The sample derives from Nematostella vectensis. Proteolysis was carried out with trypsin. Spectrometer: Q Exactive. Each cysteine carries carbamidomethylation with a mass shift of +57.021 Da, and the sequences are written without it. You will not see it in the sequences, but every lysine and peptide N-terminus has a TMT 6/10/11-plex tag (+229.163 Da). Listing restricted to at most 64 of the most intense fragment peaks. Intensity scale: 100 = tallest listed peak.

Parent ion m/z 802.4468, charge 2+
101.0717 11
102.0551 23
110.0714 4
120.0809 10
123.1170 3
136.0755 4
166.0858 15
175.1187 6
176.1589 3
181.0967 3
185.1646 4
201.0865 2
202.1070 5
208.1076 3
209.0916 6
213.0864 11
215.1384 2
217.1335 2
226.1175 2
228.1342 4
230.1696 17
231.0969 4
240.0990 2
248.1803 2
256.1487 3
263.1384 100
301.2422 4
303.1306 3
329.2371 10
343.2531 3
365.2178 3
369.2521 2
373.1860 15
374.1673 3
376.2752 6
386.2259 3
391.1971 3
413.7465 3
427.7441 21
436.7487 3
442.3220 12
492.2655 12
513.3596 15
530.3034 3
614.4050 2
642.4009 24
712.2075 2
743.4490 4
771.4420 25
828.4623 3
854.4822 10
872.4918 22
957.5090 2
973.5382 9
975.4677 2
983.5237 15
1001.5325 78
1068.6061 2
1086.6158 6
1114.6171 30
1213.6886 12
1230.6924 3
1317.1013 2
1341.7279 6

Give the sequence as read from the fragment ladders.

The neutral mass is 1602.879 Da for the 2+ precursor at m/z 802.4468.

Stepping through the y ions from the C-terminus, beginning from water plus a proton (19.018):
y1 166.0858: +147.0680 = F
y2 263.1384: +97.0526 = P
y3 391.1971: +128.0587 = Q
From the last y ion to the whole peptide (MH+): 1212.69 = an unread stretch

b-ion series, N-terminus onward, starting at 1.007 (a proton):
b1 329.2371: +328.2298 = V with the terminal +229.16
b2 442.3220: +113.0849 = L/I
b3 513.3596: +71.0376 = A
b4 642.4009: +129.0413 = E
b5 771.4420: +129.0411 = E
b6 872.4918: +101.0498 = T
b7 1001.5325: +129.0407 = E
b8 1114.6171: +113.0846 = L/I
b9 1213.6886: +99.0715 = V
Going from the last b ion to the whole peptide (MH+ minus water): 372.19 = an unread stretch

The peptide assignment is VLAEETEIVQPF, for which the calculated mass is 1602.871 Da. Note that the steps do not separate L from I.

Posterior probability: 0.99
Fragment matches: 101.0717 = Imm-Q, 102.0551 = Imm-E, 120.0809 = Imm-F, 166.0858 = y1+, 201.0865 = int(AE), 213.0864 = int(ET-H2O), 226.1175 = int(QP), 228.1342 = int(VQ), 230.1696 = tag ion, 231.0969 = int(ET), 263.1384 = y2+, 301.2422 = a1+, 329.2371 = b1+, 373.1860 = y3-H2O+, 374.1673 = y3-NH3+, 391.1971 = y3+, 442.3220 = b2+, 513.3596 = b3+, 614.4050 = a4+, 642.4009 = b4+, 743.4490 = a5+, 771.4420 = b5+, 854.4822 = b6-H2O+, 872.4918 = b6+, 973.5382 = a7+, 983.5237 = b7-H2O+, 1001.5325 = b7+, 1086.6158 = a8+, 1114.6171 = b8+, 1213.6886 = b9+